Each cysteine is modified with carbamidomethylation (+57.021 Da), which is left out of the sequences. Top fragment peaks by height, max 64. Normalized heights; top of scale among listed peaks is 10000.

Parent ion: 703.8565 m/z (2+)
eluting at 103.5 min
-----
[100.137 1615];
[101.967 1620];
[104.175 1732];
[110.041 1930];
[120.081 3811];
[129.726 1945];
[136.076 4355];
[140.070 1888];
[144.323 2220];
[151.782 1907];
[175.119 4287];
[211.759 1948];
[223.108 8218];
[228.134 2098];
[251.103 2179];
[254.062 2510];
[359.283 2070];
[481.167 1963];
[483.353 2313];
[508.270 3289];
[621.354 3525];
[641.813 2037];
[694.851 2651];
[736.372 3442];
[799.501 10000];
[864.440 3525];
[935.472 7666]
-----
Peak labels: 175.119 y1+ +R | 508.270 y3+ +FW | 621.354 y4+ +I | 736.372 y5+ +D | 864.440 y6+ +Q | 935.472 y7+ +A | 694.851 p-H2O++ | 120.081 immonium F
Candidate: QTEIAQDIFWR, 99%
Chemical formula: C64H95N17O19
Calculated monoisotopic mass: 1405.6990 Da
Bonds covered: 6 of 10
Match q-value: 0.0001
From protein: Methionine--tRNA ligase, cytoplasmic (MARS1, A0A671Y775)
Position in protein: 364-374
Organism: Sparus aurata
Precursor neutral mass: 1405.698 Da
Residues whose order the peaks leave open: Q1-I4, F9-W10

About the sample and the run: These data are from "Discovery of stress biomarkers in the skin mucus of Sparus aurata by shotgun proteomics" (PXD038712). The origin of the sample is Sparus aurata. Sample conditions: material: skin mucus; treatment: hypoxia. Proteins were proteolysed with trypsin. Spectra were acquired on Q Exactive.